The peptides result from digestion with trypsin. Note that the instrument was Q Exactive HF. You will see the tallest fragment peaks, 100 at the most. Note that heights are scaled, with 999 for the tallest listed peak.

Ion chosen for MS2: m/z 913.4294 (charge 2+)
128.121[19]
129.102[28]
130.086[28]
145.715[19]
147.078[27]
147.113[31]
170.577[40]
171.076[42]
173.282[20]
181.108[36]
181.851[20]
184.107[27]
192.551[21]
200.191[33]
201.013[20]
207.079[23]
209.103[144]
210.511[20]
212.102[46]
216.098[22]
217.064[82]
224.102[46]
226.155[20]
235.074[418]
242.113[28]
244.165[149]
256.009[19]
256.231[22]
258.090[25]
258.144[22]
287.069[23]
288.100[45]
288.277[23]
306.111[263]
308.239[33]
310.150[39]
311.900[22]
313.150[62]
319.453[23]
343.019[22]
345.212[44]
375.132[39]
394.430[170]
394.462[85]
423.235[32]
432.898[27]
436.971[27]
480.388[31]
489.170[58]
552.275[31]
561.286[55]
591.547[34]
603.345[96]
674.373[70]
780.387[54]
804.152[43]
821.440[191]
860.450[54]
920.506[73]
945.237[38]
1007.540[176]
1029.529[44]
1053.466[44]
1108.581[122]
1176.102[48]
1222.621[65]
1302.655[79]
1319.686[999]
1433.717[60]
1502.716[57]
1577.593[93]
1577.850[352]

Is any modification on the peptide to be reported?
Yes, oxidation on M1.

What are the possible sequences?
M[+15.9949]SASNPNTSVFLTDTPK [99%]

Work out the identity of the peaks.
129.10 is y1-H2O | 130.09 is y1-NH3 | 147.11 is y1 | 171.08 is b2-CH4SO | 184.11 is internal-NP-CO | 207.08 is a2 | 212.10 is internal-NP | 216.10 is internal-NT | 217.06 is b2-H2O | 226.16 is y2-H2O | 235.07 is b2 | 242.11 is b3-CH4SO | 244.17 is y2 | 288.10 is b3-H2O | 306.11 is b3 | 313.15 is internal-PNT | 345.21 is y3 | 375.13 is b4-H2O | 489.17 is b5-H2O | 561.29 is y5 | 674.37 is y6 | 821.44 is y7 | 920.51 is y8 | 1007.54 is y9 | 1108.58 is y10 | 1222.62 is y11 | 1302.66 is y12-NH3 | 1319.69 is y12 | 1433.72 is y13